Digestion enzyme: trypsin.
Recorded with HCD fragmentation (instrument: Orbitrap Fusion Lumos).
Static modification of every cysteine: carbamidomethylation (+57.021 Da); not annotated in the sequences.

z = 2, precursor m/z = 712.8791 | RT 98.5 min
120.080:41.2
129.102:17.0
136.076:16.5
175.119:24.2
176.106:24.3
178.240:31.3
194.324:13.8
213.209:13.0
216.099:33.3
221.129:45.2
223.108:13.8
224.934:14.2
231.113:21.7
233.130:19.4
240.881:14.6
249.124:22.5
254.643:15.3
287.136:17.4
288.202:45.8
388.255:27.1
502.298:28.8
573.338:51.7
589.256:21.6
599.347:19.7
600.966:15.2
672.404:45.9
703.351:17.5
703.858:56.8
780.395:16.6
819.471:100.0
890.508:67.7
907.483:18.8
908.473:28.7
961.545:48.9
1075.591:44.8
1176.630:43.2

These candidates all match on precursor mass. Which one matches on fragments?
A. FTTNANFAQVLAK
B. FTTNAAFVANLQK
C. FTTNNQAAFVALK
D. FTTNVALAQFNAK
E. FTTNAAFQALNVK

Answer: B

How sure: firm
Fragment assignments:
ion	m/z
y(7)	819.47
y(8)	890.51
y(5)	573.34
y(9)	961.55
y(6)	672.40
a(2)	221.13
y(10)	1075.59
y(11)	1176.63
immonium F	120.08
int. TN	216.10
y(4)	502.30
y(3)	388.26
b(2)	249.12
b(2)-H2O	231.11
b(6)-NH3	589.26
int. TNA	287.14
y(1)-H2O	129.10